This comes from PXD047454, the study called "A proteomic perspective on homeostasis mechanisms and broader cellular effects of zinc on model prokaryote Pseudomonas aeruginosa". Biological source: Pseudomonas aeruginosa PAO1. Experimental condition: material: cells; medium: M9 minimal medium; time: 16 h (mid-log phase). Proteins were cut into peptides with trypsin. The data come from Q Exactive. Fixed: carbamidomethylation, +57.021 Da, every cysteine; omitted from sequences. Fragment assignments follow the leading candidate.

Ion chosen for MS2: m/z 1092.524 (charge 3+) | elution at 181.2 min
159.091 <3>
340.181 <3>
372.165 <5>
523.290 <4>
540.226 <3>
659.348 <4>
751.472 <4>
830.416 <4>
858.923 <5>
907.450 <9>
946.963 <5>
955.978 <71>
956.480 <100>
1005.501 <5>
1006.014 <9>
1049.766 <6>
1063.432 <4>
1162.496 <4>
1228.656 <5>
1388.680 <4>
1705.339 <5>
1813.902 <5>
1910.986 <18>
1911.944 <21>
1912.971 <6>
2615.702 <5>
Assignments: 159.091 is imm. W, 372.165 is b3, 523.290 is int(PPGTGI), 540.226 is b5-NH3, 830.416 is y14 2+, 858.923 is y15 2+, 907.450 is y16 2+, 946.963 is y17-H2O 2+, 955.978 is y17 2+, 956.480 is y17 2+ 13C, 1005.501 is y18 2+, 1063.432 is b9-NH3, 1228.656 is y10, 1388.680 is y11, 1813.902 is y16, 1910.986 is y17
Top hit: WGQNAFDNFSVVPPGTGICHQVNLEYLGR (highly likely)
Formula: C147H215N41O43S
Calculated mass: 3274.5618 Da
Matched intensity: 79%
Bonds covered: 8 of 28
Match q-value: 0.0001
Protein match: Aconitate hydratase A (acnA, Q9I3F5)
Protein's organism: Pseudomonas aeruginosa
Precursor neutral mass: 3274.550 Da
Order not fixed by the main ion series: W1-Q3, N4-V11, T16-I18, H20-R29